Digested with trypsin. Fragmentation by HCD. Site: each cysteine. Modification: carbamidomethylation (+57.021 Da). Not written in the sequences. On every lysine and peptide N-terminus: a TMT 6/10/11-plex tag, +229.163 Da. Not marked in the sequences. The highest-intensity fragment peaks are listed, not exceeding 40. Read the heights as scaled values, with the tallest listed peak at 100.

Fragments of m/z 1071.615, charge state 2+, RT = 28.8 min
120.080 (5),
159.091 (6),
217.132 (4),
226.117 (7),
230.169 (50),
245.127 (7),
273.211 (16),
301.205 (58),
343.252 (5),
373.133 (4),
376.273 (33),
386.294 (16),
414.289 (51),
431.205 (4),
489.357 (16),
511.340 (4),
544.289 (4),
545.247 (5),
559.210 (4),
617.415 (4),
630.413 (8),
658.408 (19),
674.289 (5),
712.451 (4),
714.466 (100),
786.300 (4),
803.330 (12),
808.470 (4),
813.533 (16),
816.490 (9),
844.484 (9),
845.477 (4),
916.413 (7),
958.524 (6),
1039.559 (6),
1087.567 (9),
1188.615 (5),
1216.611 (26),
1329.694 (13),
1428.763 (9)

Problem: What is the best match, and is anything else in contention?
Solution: ALPFWNEEIVPQIK (confident)

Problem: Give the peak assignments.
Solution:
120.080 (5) imm. F,
159.091 (6) imm. W,
217.132 (4) int(PF-28),
226.117 (7) int(PQ),
230.169 (50) tag ion,
245.127 (7) int(PF),
273.211 (16) a(1),
301.205 (58) b(1),
343.252 (5) unknown,
373.133 (4) int(NEE),
376.273 (33) y(1),
386.294 (16) a(2),
414.289 (51) b(2),
431.205 (4) int(PFW),
489.357 (16) y(2),
511.340 (4) b(3),
544.289 (4) int(LPFW),
545.247 (5) int(PFWN),
559.210 (4) int(WNEE),
617.415 (4) y(3),
630.413 (8) a(4),
658.408 (19) b(4),
674.289 (5) int(PFWNE),
712.451 (4) unknown,
714.466 (100) y(4),
786.300 (4) unknown,
803.330 (12) int(PFWNEE),
808.470 (4) unknown,
813.533 (16) y(5),
816.490 (9) a(5),
844.484 (9) b(5),
845.477 (4) unknown,
916.413 (7) unknown,
958.524 (6) b(6),
1039.559 (6) unknown,
1087.567 (9) b(7),
1188.615 (5) a(8),
1216.611 (26) b(8),
1329.694 (13) b(9),
1428.763 (9) b(10)

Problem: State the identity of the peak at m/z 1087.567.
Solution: The peak at m/z 1087.567 is assigned to b(7), which represents the first 7 residues (ALPFWNE), charge 1+.

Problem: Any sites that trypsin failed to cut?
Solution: Missed sites: 0.